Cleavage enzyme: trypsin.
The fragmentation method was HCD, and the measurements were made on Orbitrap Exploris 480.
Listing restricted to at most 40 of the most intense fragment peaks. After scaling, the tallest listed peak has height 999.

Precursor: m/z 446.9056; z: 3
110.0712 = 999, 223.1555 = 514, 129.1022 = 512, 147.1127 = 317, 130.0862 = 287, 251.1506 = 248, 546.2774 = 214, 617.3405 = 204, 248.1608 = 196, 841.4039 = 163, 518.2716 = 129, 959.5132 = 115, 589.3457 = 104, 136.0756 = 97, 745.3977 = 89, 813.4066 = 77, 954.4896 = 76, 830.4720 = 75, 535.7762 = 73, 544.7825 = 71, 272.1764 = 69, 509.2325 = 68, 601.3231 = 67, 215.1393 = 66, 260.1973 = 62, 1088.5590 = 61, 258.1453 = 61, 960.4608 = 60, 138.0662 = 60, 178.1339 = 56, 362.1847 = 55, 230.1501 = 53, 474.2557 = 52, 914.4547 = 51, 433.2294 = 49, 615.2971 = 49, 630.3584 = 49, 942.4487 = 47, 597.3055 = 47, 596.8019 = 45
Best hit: HIEESIRPETK
Match probability: 99%
Other possibilities: nothing close
PTMs: none
Molecular formula: C57H95N17O20
Calculated mass: 1337.6939 Da
Explained intensity: 73%
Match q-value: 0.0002
Observed mass: 1337.695 Da
Fragment annotation:
- 147.1127: y1
- 248.1608: y2
- 474.2557: y4
- 630.3584: y5
- 830.4720: y7
- 959.5132: y8
- 1088.5590: y9
- 544.7825: y9 2+
- 601.3231: y10 2+
- 251.1506: b2
- 509.2325: b4
- 433.2294: b7 2+
- 546.2774: b9 2+
- 596.8019: b10 2+
- 129.1022: y1-H2O
- 130.0862: y1-NH3
- 230.1501: y2-H2O
- 535.7762: y9-H2O 2+
- 362.1847: b3-H2O
- 223.1555: a2
- 110.0712: immonium H
- 597.3055: b10 2+ iso1